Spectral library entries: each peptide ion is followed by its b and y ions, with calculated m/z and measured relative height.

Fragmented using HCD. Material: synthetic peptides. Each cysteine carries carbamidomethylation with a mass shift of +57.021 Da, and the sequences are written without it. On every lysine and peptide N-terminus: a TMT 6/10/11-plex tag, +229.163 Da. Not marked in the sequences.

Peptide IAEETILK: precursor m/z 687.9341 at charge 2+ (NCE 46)
343.254   100 <b1>
376.276   77 <y1>
414.291   56 <b2>
489.360   58 <y2>
543.334   64 <b3>
602.444   12 <y3>
672.377   85 <b4>
703.492   13 <y4>
773.424   57 <b5>
832.534   6 <y5>
886.508   12 <b6>
961.577   4 <y6>
1032.614   9 <y7>

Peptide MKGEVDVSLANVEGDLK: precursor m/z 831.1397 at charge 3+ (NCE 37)
359.738   2 <b2²⁺>
361.211   3 <b1>
376.276   24 <y1>
388.249   2 <b3²⁺>
452.770   18 <b4²⁺>
489.360   29 <y2>
502.304   6 <b5²⁺>
559.818   100 <b6²⁺>
604.387   4 <y3>
609.352   16 <b7²⁺>
637.861   2 <y10²⁺>
652.868   29 <b8²⁺>
661.408   15 <y4>
709.410   5 <b9²⁺>
718.469   2 <b2>
744.928   5 <b10²⁺>
775.490   1 <b3>
790.451   15 <y5>
801.950   2 <b11²⁺>
889.519   5 <y6>
904.533   6 <b4>
1003.562   6 <y7>
1074.599   4 <y8>
1118.628   15 <b6>
1217.696   2 <b7>
1274.715   1 <y10>
1304.728   4 <b8>
1488.850   1 <b10>

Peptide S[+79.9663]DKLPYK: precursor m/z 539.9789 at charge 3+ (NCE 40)
318.700   5 <y3²⁺>
376.276   73 <y1>
397.169   7 <b1>
435.230   19 <b3²⁺>
491.772   25 <b4²⁺>
512.195   11 <b2>
539.339   78 <y2>
540.299   53 <b5²⁺>
553.871   56 <y5²⁺>
611.384   14 <y6²⁺>
621.830   8 <b6²⁺>
636.392   100 <y3>
749.476   14 <y4>